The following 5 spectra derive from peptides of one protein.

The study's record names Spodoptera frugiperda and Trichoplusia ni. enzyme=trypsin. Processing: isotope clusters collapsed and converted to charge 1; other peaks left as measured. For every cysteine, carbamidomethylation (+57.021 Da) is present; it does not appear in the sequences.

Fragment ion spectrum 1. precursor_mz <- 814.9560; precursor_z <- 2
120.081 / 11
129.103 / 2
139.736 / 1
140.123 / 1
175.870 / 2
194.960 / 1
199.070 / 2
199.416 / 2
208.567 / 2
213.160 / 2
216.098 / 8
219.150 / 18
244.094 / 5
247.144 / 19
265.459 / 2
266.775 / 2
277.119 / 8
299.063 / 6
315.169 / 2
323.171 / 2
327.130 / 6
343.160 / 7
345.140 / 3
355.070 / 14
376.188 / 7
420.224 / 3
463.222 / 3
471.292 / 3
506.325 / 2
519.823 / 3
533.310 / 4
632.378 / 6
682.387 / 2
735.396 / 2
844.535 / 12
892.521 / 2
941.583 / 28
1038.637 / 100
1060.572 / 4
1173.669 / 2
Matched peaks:
* 506.33 = y4
* 844.54 = y7 +PQL
* 941.58 = y8 +P
* 471.29 = y8++
* 1038.64 = y9 +P
* 519.82 = y9++
* 247.14 = b2 +VF
* 376.19 = b3 +E
* 463.22 = b4 +S
* 129.10 = y1-H2O
* 219.15 = a2
* 213.16 = int. LV
* 216.10 = int. SQ
* 277.12 = int. FE
* 323.17 = int. QPP
* 327.13 = int. ESQ-H2O
* 345.14 = int. ESQ
* 420.22 = int. QPPP
* 533.31 = int. PPPQL
* 632.38 = int. PPPQLV
* 120.08 = imm F
Best match: VFESQPPPQLVFLK 99%

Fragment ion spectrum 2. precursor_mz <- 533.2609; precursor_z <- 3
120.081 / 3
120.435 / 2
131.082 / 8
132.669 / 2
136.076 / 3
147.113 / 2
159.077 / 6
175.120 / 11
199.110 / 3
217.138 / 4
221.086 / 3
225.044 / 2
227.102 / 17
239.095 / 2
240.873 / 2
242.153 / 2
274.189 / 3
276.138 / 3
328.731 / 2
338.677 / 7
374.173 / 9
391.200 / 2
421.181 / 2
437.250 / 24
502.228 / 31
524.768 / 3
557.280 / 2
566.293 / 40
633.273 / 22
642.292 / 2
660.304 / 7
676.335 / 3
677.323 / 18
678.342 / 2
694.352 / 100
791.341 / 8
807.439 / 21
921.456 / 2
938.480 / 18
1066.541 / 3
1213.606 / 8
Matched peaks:
* 175.12 = y1 +R
* 274.19 = y2 +V
* 437.25 = y3 +Y
* 566.29 = y4 +E
* 694.35 = y5 +Q
* 807.44 = y6 +I
* 938.48 = y7 +M
* 1066.54 = y8 +Q
* 1213.61 = y9 +F
* 159.08 = b2 +AS
* 660.30 = b6
* 791.34 = b7 +M
* 677.32 = y5-NH3
* 338.68 = y5-H2O++
* 921.46 = y7-NH3
* 524.77 = y8-H2O++
* 642.29 = b6-H2O
* 131.08 = a2
* 199.11 = int. PE-CO
* 227.10 = int. PE
* 242.15 = int. IQ
* 374.17 = int. PEF
* 502.23 = int. PEFQ
* 633.27 = int. PEFQM
* 120.08 = imm F
* 136.08 = imm Y
Best match: ASPEFQMIQEYVR 99%

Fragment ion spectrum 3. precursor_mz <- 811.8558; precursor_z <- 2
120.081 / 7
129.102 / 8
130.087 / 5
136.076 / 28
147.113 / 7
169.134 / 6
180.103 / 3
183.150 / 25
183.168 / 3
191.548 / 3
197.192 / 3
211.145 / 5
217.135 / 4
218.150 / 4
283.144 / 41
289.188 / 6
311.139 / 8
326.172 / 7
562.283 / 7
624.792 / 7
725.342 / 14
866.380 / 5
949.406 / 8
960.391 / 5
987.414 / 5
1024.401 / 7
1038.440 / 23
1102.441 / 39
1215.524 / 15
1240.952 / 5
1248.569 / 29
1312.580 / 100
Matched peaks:
* 147.11 = y1 +K
* 218.15 = y2 +A
* 289.19 = y3 +A
* 562.28 = y6 +GTD
* 725.34 = y7 +Y
* 987.41 = y9 +M[Oxidation]D
* 1102.44 = y10 +D
* 1215.52 = y11 +L
* 1312.58 = y12 +P
* 311.14 = b2 +YF
* 129.10 = y1-H2O
* 130.09 = y1-NH3
* 1038.44 = y10-CH4SO
* 283.14 = a2
* 183.15 = int. PL-CO
* 211.15 = int. PL
* 326.17 = int. PLD
* 120.08 = imm F
* 136.08 = imm Y
Best match: YFPLDM[Oxidation]DYGTDAAK 99%

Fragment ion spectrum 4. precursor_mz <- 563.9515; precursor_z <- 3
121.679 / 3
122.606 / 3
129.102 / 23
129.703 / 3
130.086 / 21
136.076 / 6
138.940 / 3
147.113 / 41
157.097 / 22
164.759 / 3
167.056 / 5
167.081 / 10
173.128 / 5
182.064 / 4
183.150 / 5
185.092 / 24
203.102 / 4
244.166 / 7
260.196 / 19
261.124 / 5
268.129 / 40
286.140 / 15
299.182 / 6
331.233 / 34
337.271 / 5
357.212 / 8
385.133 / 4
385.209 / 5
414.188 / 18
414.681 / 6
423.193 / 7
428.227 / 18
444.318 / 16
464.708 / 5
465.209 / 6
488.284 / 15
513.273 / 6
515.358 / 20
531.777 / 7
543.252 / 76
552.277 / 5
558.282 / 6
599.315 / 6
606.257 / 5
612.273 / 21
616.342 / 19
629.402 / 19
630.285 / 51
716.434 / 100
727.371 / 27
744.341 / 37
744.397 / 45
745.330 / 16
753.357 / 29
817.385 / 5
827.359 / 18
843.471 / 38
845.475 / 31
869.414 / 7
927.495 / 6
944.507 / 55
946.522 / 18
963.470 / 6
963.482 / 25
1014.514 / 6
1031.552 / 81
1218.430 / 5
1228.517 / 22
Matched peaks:
* 147.11 = y1 +K
* 260.20 = y2 +L
* 331.23 = y3 +A
* 444.32 = y4 +I
* 515.36 = y5 +A
* 629.40 = y6 +N
* 716.43 = y7 +S
* 845.48 = y8 +E
* 946.52 = y9 +T
* 299.18 = b3 +RAA
* 428.23 = b4 +E
* 543.25 = b5 +D
* 630.29 = b6 +S
* 744.34 = b7 +N
* 423.19 = b8++ +T
* 129.10 = y1-H2O
* 130.09 = y1-NH3
* 612.27 = b6-H2O
* 827.36 = b8-H2O
* 414.19 = b8-H2O++
* 414.68 = b8-NH3++
* 1228.52 = b12-H2O
* 558.28 = p-NH3+++
Best match: RAAEDSNTESNAIALK 99%

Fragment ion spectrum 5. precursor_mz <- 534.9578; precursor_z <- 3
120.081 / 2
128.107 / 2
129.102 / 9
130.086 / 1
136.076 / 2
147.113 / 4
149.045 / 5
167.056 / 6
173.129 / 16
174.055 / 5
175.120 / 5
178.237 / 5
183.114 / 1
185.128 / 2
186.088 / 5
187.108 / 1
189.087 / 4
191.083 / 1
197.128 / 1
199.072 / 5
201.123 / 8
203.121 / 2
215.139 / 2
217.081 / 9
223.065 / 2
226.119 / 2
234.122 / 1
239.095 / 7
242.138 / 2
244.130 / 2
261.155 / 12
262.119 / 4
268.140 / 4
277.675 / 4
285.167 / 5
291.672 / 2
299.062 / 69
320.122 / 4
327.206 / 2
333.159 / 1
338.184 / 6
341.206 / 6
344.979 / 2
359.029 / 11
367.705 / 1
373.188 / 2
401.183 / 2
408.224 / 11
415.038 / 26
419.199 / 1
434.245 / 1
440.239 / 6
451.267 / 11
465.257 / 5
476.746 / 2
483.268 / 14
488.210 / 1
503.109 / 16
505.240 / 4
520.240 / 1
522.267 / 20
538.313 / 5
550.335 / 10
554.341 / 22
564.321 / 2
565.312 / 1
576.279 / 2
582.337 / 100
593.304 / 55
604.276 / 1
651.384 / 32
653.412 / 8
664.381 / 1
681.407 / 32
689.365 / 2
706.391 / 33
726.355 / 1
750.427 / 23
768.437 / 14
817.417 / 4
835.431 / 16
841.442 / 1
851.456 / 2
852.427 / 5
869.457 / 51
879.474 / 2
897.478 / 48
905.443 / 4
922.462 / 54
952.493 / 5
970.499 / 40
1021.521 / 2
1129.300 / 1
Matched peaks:
* 147.11 = y1 +K
* 261.16 = y2 +N
* 408.22 = y3 +F
* 522.27 = y4 +N
* 593.30 = y5 +A
* 706.39 = y6 +I
* 835.43 = y7 +E
* 922.46 = y8 +S
* 285.17 = b2 +QR
* 483.27 = b4 +PT
* 242.14 = b4++
* 582.34 = b5 +V
* 291.67 = b5++
* 681.41 = b6 +V
* 341.21 = b6++
* 768.44 = b7 +S
* 897.48 = b8 +E
* 129.10 = y1-H2O
* 130.09 = y1-NH3
* 244.13 = y2-NH3
* 505.24 = y4-NH3
* 576.28 = y5-NH3
* 689.37 = y6-NH3
* 817.42 = y7-H2O
* 905.44 = y8-NH3
* 268.14 = b2-NH3
* 465.26 = b4-H2O
* 564.32 = b5-H2O
* 565.31 = b5-NH3
* 664.38 = b6-NH3
* 750.43 = b7-H2O
* 879.47 = b8-H2O
* 440.24 = b8-H2O++
* 554.34 = a5
* 653.41 = a6
* 173.13 = int. TV-CO
* 183.11 = int. TV-H2O
* 185.13 = int. IA
* 186.09 = int. AN
* 187.11 = int. VS
* 189.09 = int. SE-CO
* 199.07 = int. SE-H2O
* 201.12 = int. TV
* 217.08 = int. SE
* 234.12 = int. NF-CO
* 262.12 = int. NF
* 120.08 = imm F
Best match: QRPTVVSEIANFNK 99%

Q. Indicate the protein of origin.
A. Poly [ADP-ribose] polymerase (LOC113495048, A0A7E5VMM1, Trichoplusia ni).

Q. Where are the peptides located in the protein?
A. QRPTVVSEIANFNK (58-71), RAAEDSNTESNAIALK (106-121), VFESQPPPQLVFLK (359-372), YFPLDMDYGTDAAK (631-644), ASPEFQMIQEYVR (798-810).

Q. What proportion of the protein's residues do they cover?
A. 71 of 1001 residues covered (7%).